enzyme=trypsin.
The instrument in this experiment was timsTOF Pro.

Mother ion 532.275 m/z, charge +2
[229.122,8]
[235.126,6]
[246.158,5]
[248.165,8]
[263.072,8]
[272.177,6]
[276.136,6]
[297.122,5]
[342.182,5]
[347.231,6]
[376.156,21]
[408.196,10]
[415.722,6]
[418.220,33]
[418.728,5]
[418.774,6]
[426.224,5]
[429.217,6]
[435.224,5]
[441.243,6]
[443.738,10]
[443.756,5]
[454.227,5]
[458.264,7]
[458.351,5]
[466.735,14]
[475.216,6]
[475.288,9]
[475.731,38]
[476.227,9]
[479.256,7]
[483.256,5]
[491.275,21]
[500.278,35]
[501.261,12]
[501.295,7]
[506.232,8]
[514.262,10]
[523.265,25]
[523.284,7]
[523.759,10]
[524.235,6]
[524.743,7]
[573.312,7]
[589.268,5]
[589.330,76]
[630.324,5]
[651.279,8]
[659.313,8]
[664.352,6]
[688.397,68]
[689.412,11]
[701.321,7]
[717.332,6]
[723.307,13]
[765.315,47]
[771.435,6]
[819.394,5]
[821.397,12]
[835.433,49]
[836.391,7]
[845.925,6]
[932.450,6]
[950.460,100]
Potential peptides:
#1 LDM(ox)VNQVTK - confident, 99%
Modifications: oxidation on M3; Calculated monoisotopic mass: 1062.5379 Da; Intensity explained: 63%; Precursor neutral mass: 1062.535 Da; Order taken from the database: T8-K9
Matched peaks: b_2 229.122, y_2 248.165, internal-DM(ox) 263.072, y_3 347.231, b_3 376.156, y_7(2+) 418.220, internal-VNQV 441.243, y_8-64(2+) 443.738, y_4-17 458.264, y_8-18(2+) 466.735, b_4 475.216, y_4 475.288, y_8(2+) 475.731, prec-64(2+) 500.278, prec-18(2+) 523.265, prec-17(2+) 523.759, b_5 589.268, y_5 589.330, y_6 688.397, b_6 717.332, y_7-64 771.435, y_7 835.433, y_8-18 932.450, y_8 950.460